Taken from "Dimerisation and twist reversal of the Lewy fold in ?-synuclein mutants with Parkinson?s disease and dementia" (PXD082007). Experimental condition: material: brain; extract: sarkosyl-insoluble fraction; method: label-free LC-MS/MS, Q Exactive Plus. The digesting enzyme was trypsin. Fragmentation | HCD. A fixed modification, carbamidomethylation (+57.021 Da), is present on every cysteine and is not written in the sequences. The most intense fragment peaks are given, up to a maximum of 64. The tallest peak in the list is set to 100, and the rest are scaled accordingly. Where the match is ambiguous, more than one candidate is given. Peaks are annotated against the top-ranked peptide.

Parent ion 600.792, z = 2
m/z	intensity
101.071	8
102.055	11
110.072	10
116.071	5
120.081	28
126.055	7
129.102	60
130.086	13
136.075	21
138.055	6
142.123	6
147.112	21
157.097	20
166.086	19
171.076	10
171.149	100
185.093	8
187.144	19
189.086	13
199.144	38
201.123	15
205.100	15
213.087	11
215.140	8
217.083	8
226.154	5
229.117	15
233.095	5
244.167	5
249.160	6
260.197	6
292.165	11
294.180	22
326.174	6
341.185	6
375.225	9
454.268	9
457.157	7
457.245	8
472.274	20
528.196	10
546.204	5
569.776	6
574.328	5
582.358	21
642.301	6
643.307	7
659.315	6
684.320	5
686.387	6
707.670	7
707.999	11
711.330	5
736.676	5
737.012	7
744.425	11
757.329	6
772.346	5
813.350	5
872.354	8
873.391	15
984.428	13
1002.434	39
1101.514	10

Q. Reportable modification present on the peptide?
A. No, none.

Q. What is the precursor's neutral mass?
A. Take the m/z, subtract 1.00728, multiply what remains by 2, and you get 1199.569 Da.

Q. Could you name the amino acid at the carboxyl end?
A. F, phenylalanine.

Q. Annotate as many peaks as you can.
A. 171.149 is a2, 1002.434 is y8, 199.144 is b2, 120.081 is imm(F), 294.180 is y2, 136.075 is imm(Y), 166.086 is y1, 873.391 is y7, 984.428 is y8-H2O, 102.055 is imm(E), 1101.514 is y9, 457.245 is y3, 643.307 is y5, 772.346 is y6

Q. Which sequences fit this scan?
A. VVETEDAYKF
Match confidence: 99%

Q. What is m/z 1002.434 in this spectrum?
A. m/z 1002.434 is due to y8, that is, the last 8 residues (ETEDAYKF), charge 1+.

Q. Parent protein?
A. Ras-related protein Rab-35 (RAB35, Q15286), residues 129 to 138.